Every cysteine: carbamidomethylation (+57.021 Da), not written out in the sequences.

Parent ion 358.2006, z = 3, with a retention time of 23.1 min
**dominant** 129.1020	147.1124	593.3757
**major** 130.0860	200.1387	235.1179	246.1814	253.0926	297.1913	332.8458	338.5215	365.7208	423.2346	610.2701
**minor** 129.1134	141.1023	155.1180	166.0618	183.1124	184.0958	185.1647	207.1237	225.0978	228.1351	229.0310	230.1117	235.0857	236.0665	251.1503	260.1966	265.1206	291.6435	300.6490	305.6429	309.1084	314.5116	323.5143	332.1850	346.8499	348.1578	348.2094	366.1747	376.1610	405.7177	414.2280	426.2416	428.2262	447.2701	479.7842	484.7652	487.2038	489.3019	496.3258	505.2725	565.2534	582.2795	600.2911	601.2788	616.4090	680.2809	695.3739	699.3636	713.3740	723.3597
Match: NLDHPHIVK, 99%
Mods: none
Theoretical neutral mass: 1071.5825 Da
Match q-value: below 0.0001
Protein's organism: Homo sapiens
Precursor neutral mass: 1071.580 Da
Fragment ions:
593.3757  y5
129.1020  y1-H2O
147.1124  y1
130.0860  y1-NH3
200.1387  a2
297.1913  y5++
365.7208  y6++
423.2346  y7++
246.1814  y2
447.2701  internal PHIV
414.2280  y7-H2O++
496.3258  y4
487.2038  internal DHPH
366.1747  internal LDH
228.1351  b2

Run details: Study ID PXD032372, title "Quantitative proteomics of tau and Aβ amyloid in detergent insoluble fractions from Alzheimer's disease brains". Sample organism: Homo sapiens. Recorded for this sample: material: frontal cortex; clinical group: Alzheimer's disease. The digestion used trypsin. Acquisition details: instrument Orbitrap Eclipse, fragmentation HCD.